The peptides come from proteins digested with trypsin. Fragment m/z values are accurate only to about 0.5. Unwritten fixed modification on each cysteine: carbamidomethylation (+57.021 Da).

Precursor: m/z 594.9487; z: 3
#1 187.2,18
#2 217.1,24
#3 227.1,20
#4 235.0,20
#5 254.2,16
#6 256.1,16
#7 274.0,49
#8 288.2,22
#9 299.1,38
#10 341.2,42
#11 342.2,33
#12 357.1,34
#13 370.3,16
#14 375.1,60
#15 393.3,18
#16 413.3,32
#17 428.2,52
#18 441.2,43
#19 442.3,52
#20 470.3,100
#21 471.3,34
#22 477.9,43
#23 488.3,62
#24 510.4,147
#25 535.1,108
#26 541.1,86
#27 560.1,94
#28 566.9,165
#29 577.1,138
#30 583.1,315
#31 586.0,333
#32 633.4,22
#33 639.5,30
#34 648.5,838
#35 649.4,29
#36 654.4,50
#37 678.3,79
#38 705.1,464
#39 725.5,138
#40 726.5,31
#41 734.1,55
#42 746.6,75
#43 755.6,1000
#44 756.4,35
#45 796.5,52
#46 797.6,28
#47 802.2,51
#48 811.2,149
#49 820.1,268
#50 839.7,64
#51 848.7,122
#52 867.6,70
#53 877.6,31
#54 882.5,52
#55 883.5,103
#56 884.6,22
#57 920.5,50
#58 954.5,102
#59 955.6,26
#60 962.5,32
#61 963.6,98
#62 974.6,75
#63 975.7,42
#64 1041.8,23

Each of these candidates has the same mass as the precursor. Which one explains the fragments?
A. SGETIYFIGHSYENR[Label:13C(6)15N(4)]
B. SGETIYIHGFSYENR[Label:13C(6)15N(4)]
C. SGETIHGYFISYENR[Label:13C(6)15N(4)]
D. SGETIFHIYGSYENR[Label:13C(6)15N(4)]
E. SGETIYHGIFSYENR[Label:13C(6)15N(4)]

Best fit: B

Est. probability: 0.99
Annotation: 299.1 y2, 428.2 y3, 882.5 y7, 510.4 y8(2+), 566.9 y9(2+), 648.5 y10(2+), 705.1 y11(2+), 755.6 y12(2+), 820.1 y13(2+), 848.7 y14(2+), 274.0 b3, 375.1 b4, 488.3 b5, 811.2 y13-H2O(2+), 541.1 y13-H2O(3+), 560.1 y14-H2O(3+), 357.1 b4-H2O, 633.4 b6-H2O, 883.5 b8-H2O, 470.3 b5-H2O or y11(3+), 884.6 b8-H2O M+1